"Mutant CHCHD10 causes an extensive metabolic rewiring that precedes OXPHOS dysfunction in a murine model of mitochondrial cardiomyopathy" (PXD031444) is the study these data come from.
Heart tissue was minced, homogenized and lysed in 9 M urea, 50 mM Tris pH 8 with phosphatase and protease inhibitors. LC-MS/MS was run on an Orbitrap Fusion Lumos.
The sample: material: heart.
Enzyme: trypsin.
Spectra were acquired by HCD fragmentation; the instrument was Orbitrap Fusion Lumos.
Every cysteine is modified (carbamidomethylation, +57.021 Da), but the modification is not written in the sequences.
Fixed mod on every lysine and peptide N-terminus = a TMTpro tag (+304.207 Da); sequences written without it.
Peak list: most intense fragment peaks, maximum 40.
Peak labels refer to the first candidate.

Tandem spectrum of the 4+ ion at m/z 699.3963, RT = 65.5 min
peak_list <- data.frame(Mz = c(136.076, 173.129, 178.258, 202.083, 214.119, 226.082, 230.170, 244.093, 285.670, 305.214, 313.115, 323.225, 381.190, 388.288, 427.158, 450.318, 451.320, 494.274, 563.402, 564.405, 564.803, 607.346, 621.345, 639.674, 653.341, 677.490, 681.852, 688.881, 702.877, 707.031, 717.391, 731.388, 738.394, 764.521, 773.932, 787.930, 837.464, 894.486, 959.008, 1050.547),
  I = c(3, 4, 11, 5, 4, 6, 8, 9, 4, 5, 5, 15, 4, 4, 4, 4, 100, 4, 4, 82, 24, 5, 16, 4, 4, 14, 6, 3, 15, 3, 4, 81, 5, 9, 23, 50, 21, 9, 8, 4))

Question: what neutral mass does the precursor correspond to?
Result 2793.556 Da; calc: (m/z − 1.00728) × 4.

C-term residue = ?
Lysine (K).

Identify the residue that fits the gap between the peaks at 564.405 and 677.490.
The observed gap, 113.085, agrees with the residue mass of leucine or isoleucine (L/I), 113.084.

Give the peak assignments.
136.076 (Y immonium), 202.083 (internal-NS), 214.119 (internal-VN), 226.082 (internal-NE-H2O), 244.093 (internal-NE), 305.214 (intact tag), 451.320 (y1+), 564.405 (y2+), 564.803 (b9++), 621.345 (b10++), 677.490 (y3+), 702.877 (b11++), 731.388 (b12++), 764.521 (y4+), 787.930 (b13++), 837.464 (b14++), 894.486 (b15++), 959.008 (b16++), 1050.547 (b18-H2O++)

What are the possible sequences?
{"VGSHITGGDIYGIVNENSLIK": 0.99}

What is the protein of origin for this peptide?
V-type proton ATPase catalytic subunit A (Atp6v1a, P50516), residues 143 to 163.

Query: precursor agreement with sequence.
Referenced to the computed m/z of 699.3953, the error is +1.4 ppm.

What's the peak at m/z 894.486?
That peak, m/z 894.486, is b15++: the first 15 residues (VGSHITGGDIYGIVN), charge 2+.